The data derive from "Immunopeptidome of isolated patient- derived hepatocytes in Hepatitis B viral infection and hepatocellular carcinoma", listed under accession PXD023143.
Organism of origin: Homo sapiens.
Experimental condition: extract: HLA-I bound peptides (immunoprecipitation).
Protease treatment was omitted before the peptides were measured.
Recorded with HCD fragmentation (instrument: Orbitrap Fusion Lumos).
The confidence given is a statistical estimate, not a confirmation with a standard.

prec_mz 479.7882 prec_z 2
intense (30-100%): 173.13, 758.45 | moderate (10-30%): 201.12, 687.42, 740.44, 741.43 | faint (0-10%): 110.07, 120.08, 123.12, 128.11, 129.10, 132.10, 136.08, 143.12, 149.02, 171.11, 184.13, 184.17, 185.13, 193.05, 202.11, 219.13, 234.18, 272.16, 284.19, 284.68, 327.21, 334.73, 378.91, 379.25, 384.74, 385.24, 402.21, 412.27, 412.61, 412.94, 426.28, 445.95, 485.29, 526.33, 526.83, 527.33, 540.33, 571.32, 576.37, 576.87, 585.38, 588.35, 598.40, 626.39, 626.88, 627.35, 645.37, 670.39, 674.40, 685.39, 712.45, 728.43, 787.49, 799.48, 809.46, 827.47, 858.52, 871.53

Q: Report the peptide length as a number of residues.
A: The peptide has 9 residues.

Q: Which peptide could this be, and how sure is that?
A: SLAVRVNSL
P(correct): 99%

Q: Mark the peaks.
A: {"y7": 758.45, "a2": 173.13, "b2": 201.12, "y6": 687.42, "b7": 740.44, "y7-17": 741.43, "y5": 588.35, "b3": 272.16, "b8": 827.47, "y2": 219.13, "y1": 132.10, "b5": 527.33, "a8": 799.48, "a7": 712.45, "y5-17": 571.32, "internal AV-28": 143.12, "internal AV": 171.11, "y8": 871.53, "b8-18": 809.46, "y6-17": 670.39, "internal AVR": 327.21, "internal LA": 185.13}

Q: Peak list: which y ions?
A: y1, y2, y5, y6, y7 and y8.